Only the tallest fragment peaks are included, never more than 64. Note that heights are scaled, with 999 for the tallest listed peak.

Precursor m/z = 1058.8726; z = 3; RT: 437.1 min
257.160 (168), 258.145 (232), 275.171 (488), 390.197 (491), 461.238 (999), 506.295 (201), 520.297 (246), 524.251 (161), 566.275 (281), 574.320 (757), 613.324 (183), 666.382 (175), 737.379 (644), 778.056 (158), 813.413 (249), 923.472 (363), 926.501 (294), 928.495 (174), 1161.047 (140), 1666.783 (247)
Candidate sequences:
  LPNELVM(+15.99)LIADAVLGSDDQQIWYIADQK: 90%
Mods: oxidation on M7
Elemental formula: C142H224N34O46S
Theoretical neutral mass: 3173.5955 Da
Mass error: +0.2 ppm
Source protein: Importin subunit alpha (TRIADDRAFT_56212, B3RXH6)
Position in protein: 391-418
Residues the ladder does not order: L1-V6, I9-L14, G15-I21, Q27-K28
Labelled peaks:
257.160,y2-18
258.145,y2-17
275.171,y2
390.197,y3
461.238,y4
574.320,y5
666.382,b6
737.379,y6
813.413,b7
923.472,y7
926.501,b8
1666.783,y14

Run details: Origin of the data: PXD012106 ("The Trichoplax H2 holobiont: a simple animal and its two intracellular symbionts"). Sample organism: Trichoplax sp. H2. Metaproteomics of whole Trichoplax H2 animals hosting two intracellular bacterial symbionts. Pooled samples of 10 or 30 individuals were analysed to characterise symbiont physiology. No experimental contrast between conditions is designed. The digestion used trypsin. How were the spectra acquired? On Q Exactive, using HCD.